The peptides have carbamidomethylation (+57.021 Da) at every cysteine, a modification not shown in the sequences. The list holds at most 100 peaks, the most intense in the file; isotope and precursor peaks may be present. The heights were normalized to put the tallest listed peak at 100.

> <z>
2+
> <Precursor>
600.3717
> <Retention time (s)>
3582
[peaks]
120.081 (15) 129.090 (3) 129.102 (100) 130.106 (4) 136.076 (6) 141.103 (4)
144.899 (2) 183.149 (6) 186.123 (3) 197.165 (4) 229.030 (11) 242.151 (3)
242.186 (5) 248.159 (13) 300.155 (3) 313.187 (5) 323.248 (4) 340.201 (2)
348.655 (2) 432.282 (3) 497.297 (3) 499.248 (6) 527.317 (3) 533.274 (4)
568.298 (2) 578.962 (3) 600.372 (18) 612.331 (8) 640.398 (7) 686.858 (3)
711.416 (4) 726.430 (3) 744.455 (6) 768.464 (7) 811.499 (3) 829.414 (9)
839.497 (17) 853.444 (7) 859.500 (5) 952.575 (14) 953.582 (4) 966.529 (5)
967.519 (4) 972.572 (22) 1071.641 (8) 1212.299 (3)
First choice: KVLDALQAIKT - 99%
Modifications: none; Precursor mass error: +0.3 ppm; Protein match: Carbonic anhydrase 1 (CA1, P00915)
Peak annotations:
972.572 → y9
600.372 → precursor^2+
839.497 → b8
952.575 → b9
248.159 → y2
1071.641 → y10
640.398 → b6
768.464 → b7
744.455 → y7
313.187 → int ALQ
953.582 → b9 M+1
323.248 → b3-H2O
300.155 → int LDA
527.317 → b5
811.499 → a8
432.282 → y4

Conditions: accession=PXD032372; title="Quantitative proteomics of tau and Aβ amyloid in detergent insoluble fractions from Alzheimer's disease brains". The specimen is from Homo sapiens. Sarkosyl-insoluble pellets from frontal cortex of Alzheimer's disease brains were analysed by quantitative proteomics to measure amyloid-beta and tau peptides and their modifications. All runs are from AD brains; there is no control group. Sample details: material: frontal cortex; clinical group: Alzheimer's disease. Digest: Lys-N. The fragmentation method was HCD, and the measurements were made on Orbitrap Eclipse.